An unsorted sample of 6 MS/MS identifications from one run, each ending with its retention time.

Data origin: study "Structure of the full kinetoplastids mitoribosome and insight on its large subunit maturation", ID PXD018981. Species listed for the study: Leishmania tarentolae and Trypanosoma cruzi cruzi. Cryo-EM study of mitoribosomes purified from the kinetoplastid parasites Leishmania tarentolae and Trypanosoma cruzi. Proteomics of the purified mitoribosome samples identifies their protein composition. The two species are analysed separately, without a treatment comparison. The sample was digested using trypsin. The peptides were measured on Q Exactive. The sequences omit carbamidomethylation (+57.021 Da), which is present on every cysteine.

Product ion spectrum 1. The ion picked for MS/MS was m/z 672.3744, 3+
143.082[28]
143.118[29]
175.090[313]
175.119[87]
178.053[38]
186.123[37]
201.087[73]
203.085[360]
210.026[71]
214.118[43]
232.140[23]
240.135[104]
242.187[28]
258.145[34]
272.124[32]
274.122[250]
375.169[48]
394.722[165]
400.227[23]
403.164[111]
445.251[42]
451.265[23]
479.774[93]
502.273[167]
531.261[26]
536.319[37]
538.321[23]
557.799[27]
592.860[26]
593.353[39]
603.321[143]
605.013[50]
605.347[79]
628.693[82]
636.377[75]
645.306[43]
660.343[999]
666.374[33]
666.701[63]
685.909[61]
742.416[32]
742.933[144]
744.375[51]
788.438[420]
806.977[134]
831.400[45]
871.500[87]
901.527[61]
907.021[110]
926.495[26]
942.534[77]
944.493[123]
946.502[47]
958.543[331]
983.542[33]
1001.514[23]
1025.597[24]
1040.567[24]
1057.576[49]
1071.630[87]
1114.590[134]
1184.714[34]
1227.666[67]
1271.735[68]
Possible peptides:
- MAAEKNVSLIGIKGTGGGVGR (almost certain)
Ion assignments: {"y1": 175.119, "y2": 232.140, "y5": 445.251, "y6": 502.273, "y7": 603.321, "y8": 660.343, "y9": 788.438, "y9^2": 394.722, "y10": 901.527, "y10^2": 451.265, "y11": 958.543, "y11^2": 479.774, "y12": 1071.630, "y12^2": 536.319, "y13": 1184.714, "y13^2": 592.860, "y14": 1271.735, "y14^2": 636.377, "y15^2": 685.909, "y16^2": 742.933, "y17^2": 806.977, "y18^2": 871.500, "y19^2": 907.021, "y19^3": 605.013, "y20^2": 942.534, "y20^3": 628.693, "b2": 203.085, "b3": 274.122, "b4": 403.164, "b5": 531.261, "b6": 645.306, "b7": 744.375, "b8": 831.400, "b9": 944.493, "b10": 1057.576, "b11": 1114.590, "b11^2": 557.799, "b12": 1227.666, "a2": 175.090, "a4": 375.169, "parent-H2O^3": 666.374, "parent-NH3^3": 666.701, "AA internal": 143.082, "KG internal": 186.123, "AE internal": 201.087, "NV internal": 214.118, "EK-H2O internal": 240.135, "IK internal": 242.187, "EK internal": 258.145, "AAE internal": 272.124, "y19^3+i": 605.347}
RT (min): 75.1

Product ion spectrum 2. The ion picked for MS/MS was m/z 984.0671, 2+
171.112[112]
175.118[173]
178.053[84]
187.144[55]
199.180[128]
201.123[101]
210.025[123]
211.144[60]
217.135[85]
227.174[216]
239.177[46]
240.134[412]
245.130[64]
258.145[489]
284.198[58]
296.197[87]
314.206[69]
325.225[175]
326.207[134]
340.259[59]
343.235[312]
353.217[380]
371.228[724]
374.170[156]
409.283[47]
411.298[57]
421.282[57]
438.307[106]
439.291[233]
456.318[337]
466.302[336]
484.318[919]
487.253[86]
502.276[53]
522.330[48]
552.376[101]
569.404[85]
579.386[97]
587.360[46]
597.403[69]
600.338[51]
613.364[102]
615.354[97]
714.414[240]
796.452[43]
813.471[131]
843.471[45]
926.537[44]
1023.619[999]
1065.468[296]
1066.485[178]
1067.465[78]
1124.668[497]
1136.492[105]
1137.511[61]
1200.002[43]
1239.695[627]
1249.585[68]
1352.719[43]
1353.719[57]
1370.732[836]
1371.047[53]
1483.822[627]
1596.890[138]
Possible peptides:
- IGSLLLMDTPLVTEPLVR (almost certain)
Ion assignments: {"y1": 175.118, "y5": 613.364, "y6": 714.414, "y7": 813.471, "y9": 1023.619, "y10": 1124.668, "y11": 1239.695, "y12": 1370.732, "y14": 1596.890, "b2": 171.112, "b3": 258.145, "b4": 371.228, "b5": 484.318, "b6": 597.403, "b8": 843.471, "b14": 1483.822, "y7-NH3": 796.452, "y12-H2O": 1352.719, "y12-NH3": 1353.719, "b3-H2O": 240.134, "b4-H2O": 353.217, "b5-H2O": 466.302, "b6-H2O": 579.386, "a4": 343.235, "a5": 456.318, "a6": 569.404, "LL-CO internal": 199.180, "SL internal": 201.123, "PL internal": 211.144, "LM-CO internal": 217.135, "LL internal": 227.174, "LM internal": 245.130, "SLL-H2O internal": 296.197, "SLL internal": 314.206, "LLL internal": 340.259}
RT (min): 138.6

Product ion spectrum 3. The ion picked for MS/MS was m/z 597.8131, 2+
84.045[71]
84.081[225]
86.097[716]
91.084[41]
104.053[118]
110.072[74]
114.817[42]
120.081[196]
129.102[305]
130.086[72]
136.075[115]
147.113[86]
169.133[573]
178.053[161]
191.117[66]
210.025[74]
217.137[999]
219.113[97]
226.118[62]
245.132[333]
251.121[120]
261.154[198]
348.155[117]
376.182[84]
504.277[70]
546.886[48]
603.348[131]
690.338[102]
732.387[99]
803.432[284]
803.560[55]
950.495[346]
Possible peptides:
- IMFAEVKDNK (almost certain)
Ion assignments: {"y1": 147.113, "y2": 261.154, "y3": 376.182, "y4": 504.277, "y5": 603.348, "y6": 732.387, "y7": 803.432, "y8": 950.495, "b2": 245.132, "y1-H2O": 129.102, "y1-NH3": 130.086, "a2": 217.137, "FA-CO internal": 191.117, "FA internal": 219.113, "FAE internal": 348.155, "imm(E-H2O)": 84.045, "imm(K-NH3)": 84.081, "imm(L/I)": 86.097, "imm(M)": 104.053, "imm(F)": 120.081}
RT (min): 59.7

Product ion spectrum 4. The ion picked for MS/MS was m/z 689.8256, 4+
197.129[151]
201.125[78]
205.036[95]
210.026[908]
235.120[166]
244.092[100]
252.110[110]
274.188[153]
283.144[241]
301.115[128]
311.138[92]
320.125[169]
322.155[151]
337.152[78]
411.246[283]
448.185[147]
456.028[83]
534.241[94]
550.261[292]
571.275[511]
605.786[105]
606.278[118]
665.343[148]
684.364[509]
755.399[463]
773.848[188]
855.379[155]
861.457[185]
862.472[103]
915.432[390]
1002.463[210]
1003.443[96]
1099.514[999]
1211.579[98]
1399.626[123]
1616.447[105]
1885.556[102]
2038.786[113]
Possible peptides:
- VPHNGKDIWYFGDQPSCALCHVR (almost certain)
Ion assignments: {"y2": 274.188, "y3": 411.246, "y4": 571.275, "y5": 684.364, "y6": 755.399, "y7": 915.432, "y8": 1002.463, "y9": 1099.514, "y9^2": 550.261, "y12": 1399.626, "y13^2": 773.848, "y14^2": 855.379, "b2": 197.129, "b8": 861.457, "PH internal": 235.120, "DQ internal": 244.092, "HN internal": 252.110, "YF-CO internal": 283.144, "GDQ internal": 301.115, "YF internal": 311.138, "FGD internal": 320.125, "FGDQ internal": 448.185}
RT (min): 105.9

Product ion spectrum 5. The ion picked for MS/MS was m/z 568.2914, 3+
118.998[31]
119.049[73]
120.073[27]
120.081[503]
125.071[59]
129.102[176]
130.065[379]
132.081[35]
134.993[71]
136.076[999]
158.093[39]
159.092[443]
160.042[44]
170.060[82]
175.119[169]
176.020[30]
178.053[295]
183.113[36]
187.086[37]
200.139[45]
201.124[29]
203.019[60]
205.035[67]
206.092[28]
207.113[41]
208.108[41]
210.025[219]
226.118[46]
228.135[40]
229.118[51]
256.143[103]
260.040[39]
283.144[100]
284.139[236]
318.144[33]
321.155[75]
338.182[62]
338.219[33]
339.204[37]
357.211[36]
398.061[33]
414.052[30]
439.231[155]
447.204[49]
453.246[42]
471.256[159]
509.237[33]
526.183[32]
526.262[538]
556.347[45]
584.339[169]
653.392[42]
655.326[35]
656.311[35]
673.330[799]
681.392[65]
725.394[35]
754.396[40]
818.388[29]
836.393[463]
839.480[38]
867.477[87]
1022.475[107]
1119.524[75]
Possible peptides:
- LDKNIPWYFSTYR (almost certain)
Ion assignments: {"y1": 175.119, "y2": 338.182, "y3": 439.231, "y4": 526.262, "y5": 673.330, "y6": 836.393, "y7": 1022.475, "y8": 1119.524, "b2": 229.118, "b3": 357.211, "b4": 471.256, "b5": 584.339, "b6": 681.392, "b7": 867.477, "y1-NH3": 158.093, "y2-NH3": 321.155, "y4-NH3": 509.237, "y5-H2O": 655.326, "y6-H2O": 818.388, "b3-H2O": 339.204, "b4-H2O": 453.246, "a2": 201.124, "a5": 556.347, "a7": 839.480, "NI-CO internal": 200.139, "NI internal": 228.135, "PW-CO internal": 256.143, "PW internal": 284.139, "PWY internal": 447.204, "imm(F)": 120.081, "imm(Y)": 136.076, "imm(W)": 159.092}
RT (min): 121.4

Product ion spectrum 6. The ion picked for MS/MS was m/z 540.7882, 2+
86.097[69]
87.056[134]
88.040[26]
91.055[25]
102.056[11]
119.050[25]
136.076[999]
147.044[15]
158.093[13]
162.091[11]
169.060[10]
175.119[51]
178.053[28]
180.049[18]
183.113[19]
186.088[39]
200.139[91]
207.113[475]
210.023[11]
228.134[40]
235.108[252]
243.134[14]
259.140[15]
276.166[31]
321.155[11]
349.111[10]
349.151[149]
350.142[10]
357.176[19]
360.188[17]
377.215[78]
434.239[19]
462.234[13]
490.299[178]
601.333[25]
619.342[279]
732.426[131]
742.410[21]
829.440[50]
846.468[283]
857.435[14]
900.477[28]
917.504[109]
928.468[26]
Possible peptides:
- YANLELTTR (almost certain)
Ion assignments: {"y1": 175.119, "y2": 276.166, "y3": 377.215, "y4": 490.299, "y5": 619.342, "y6": 732.426, "y7": 846.468, "y8": 917.504, "b2": 235.108, "b3": 349.151, "b4": 462.234, "y1-NH3": 158.093, "y2-NH3": 259.140, "y3-NH3": 360.188, "y5-H2O": 601.333, "y7-NH3": 829.440, "y8-NH3": 900.477, "a2": 207.113, "a3": 321.155, "a4": 434.239, "AN internal": 186.088, "NL-CO internal": 200.139, "NL internal": 228.134, "LE internal": 243.134, "NLE internal": 357.176, "imm(L/I)": 86.097, "imm(N)": 87.056, "imm(E)": 102.056, "imm(Y)": 136.076}
RT (min): 74.4